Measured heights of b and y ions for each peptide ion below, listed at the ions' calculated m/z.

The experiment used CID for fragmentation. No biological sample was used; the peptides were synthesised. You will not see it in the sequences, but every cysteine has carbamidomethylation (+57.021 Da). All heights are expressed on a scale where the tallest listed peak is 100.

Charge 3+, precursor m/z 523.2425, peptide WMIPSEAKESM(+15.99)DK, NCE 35
147.1128/1 [y1] 205.0912/1 [y3 2+] 262.1397/1 [y2] 313.1285/1 [y5 2+]
318.1271/23 [b2] 377.1760/2 [y6 2+] 409.1751/1 [y3] 412.6945/36 [y7 2+]
431.2112/11 [b3] 472.2390/1 [b8 2+] 477.2159/2 [y8 2+] 496.2072/20 [y4]
528.2639/1 [b4] 569.2582/67 [y10 2+] 615.2960/1 [b5] 625.2498/7 [y5]
625.8003/100 [y11 2+] 691.3206/71 [y12 2+] 711.3074/7 [b12 2+] 744.3385/3 [b6]
753.3447/1 [y6] 815.3756/1 [b7] 824.3818/1 [y7] 943.4706/1 [b8]
1040.4564/1 [y9] 1137.5093/1 [y10]

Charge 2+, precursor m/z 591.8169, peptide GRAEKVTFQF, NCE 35
166.0863/1 [y1] 214.1299/7 [b2] 271.6559/4 [b5 2+] 285.1670/6 [b3]
294.1448/30 [y2] 321.1901/2 [b6 2+] 371.7140/4 [b7 2+] 385.2158/5 [y6 2+]
414.2096/49 [b4] 441.2133/21 [y3] 445.2481/21 [b8 2+] 485.2556/3 [y8 2+]
509.2774/87 [b9 2+] 542.2609/51 [y4] 542.3045/51 [b5] 641.3293/74 [y5]
641.3729/74 [b6] 742.4206/39 [b7] 769.4243/16 [y6] 889.4890/100 [b8]
898.4669/1 [y7] 969.5040/7 [y8] 1017.5476/11 [b9] 1125.6051/1 [y9]

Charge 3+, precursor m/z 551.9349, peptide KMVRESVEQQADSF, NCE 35
166.0863/6 [y1] 253.1183/11 [y2] 258.1598/1 [b4 2+] 260.1427/1 [b2]
322.6811/1 [b5 2+] 359.2112/1 [b3] 366.1971/1 [b6 2+] 368.1452/3 [y3]
415.7313/3 [b7 2+] 439.1823/2 [y4] 480.2526/9 [b8 2+] 515.3123/1 [b4]
544.2819/9 [b9 2+] 567.2409/2 [y5] 608.3112/20 [b10 2+] 643.8297/43 [b11 2+]
644.3549/43 [b5] 648.2968/1 [y11 2+] 695.2995/1 [y6] 697.8309/1 [y12 2+]
701.3432/63 [b12 2+] 744.8592/100 [b13 2+] 763.3512/2 [y13 2+] 824.3421/1 [y7]
830.4553/1 [b7] 959.4979/1 [b8] 1087.5564/1 [b9]

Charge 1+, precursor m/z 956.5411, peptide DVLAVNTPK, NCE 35
328.1867/36 [b3] 345.2133/1 [y3] 399.2238/99 [b4] 459.2562/29 [y4]
498.2922/100 [b5] 558.3246/14 [y5] 612.3351/1 [b6] 629.3617/12 [y6]
713.3828/1 [b7] 742.4457/3 [y7] 810.4356/91 [b8] 841.5142/8 [y8]

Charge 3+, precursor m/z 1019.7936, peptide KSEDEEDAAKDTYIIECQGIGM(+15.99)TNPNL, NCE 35
295.1268/1 [b5 2+] 343.1976/10 [y3] 345.1768/1 [b3] 417.1616/1 [b7 2+]
452.6802/1 [b8 2+] 457.2405/3 [y4] 460.2038/2 [b4] 488.1987/1 [b9 2+]
552.2462/1 [b10 2+] 558.2882/2 [y5] 589.2464/1 [b5] 609.7596/3 [b11 2+]
660.2835/2 [b12 2+] 705.3236/1 [y6] 718.2890/3 [b6] 741.8152/11 [b13 2+]
762.3451/10 [y7] 798.3572/38 [b14 2+] 833.3159/5 [b7] 854.8992/63 [b15 2+]
875.4291/1 [y8] 904.3530/5 [b8] 919.4205/24 [b16 2+] 932.4506/9 [y9]
975.3901/13 [b9] 999.4359/9 [b17 2+] 1041.9954/1 [y18 2+] 1060.5092/3 [y10]
1063.4651/17 [b18 2+] 1077.5139/1 [y19 2+] 1091.9758/3 [b19 2+] 1103.4851/4 [b10]
1113.0325/1 [y20 2+] 1148.5179/51 [b20 2+] 1170.5459/2 [y21 2+] 1177.0287/5 [b21 2+]
1218.5121/4 [b11] 1220.5398/11 [y11] 1250.5464/8 [b22 2+] 1299.5885/1 [y23 2+]
1301.0702/10 [b23 2+] 1319.5597/1 [b12] 1349.5824/36 [y12] 1357.1021/1 [y24 2+]
1358.0917/100 [b24 2+] 1462.6665/15 [y13] 1463.6395/11 [b26 2+] 1482.6230/1 [b13]
1575.7505/5 [y14] 1595.7072/1 [b14] 1708.7913/1 [b15] 1738.8138/1 [y15]
1837.8337/1 [b16] 1839.8616/1 [y16] 1954.8885/1 [y17] 1997.8645/1 [b17]